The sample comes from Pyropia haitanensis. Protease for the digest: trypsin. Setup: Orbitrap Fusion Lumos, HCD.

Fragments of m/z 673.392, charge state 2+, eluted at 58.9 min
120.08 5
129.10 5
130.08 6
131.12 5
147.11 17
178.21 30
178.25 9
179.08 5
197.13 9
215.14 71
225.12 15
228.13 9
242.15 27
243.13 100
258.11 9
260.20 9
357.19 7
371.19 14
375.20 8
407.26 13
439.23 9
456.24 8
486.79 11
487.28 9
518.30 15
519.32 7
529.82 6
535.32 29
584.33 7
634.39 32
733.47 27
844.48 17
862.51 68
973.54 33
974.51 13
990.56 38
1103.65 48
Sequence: LELQEVVQFLK, 99%
Modified residues: none; Intensity explained: 82%; Protein match: Uncharacterized protein (I4F81_001363, A0ACC3BMM8); Residues whose order the peaks leave open: L1-E2
Labelled peaks: {"243.13": "b2", "215.14": "a2", "862.51": "y7", "1103.65": "y9", "990.56": "y8", "973.54": "y8-NH3", "634.39": "y5", "535.32": "y4", "733.47": "y6", "242.15": "int(LQ)", "147.11": "y1", "225.12": "b2-H2O", "518.30": "y4-NH3", "371.19": "int(ELQ)", "407.26": "y3", "486.79": "y8-H2O^2", "487.28": "y8-NH3^2", "258.11": "int(QE)", "228.13": "int(VQ)", "260.20": "y2", "456.24": "int(QEVV)", "130.08": "y1-NH3", "120.08": "immonium F", "129.10": "y1-H2O"}